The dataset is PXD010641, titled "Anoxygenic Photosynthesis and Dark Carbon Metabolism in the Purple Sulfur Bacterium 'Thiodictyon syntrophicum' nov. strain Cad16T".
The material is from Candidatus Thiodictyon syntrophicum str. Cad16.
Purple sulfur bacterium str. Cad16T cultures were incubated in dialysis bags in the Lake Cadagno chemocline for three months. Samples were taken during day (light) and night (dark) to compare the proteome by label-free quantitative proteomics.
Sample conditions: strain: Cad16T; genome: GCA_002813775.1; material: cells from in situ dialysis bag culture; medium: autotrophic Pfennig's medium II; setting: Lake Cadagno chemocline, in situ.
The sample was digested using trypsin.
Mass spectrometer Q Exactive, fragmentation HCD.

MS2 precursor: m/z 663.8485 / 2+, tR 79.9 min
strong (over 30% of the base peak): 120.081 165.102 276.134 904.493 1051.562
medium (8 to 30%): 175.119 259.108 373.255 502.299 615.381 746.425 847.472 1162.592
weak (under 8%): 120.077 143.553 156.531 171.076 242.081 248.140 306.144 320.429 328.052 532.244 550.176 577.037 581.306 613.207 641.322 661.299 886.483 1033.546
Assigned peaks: 1051.56 is y9 | 120.08 is imm F | 276.13 is b2 | 904.49 is y8 | 259.11 is b2-NH3 | 847.47 is y7 | 615.38 is y5 | 746.43 is y6 | 1162.59 is y10-NH3 | 373.26 is y3 | 502.30 is y4 | 175.12 is y1 | 886.48 is y8-H2O | 581.31 is y10-H2O 2+ | 1033.55 is y9-H2O | 248.14 is a2 | 306.14 is internal-FGT
Candidates:
1. FQFGTMIEVVR - firm, 99%
PTMs: none | Calculated mass: 1325.6802 Da | Matched intensity: 83%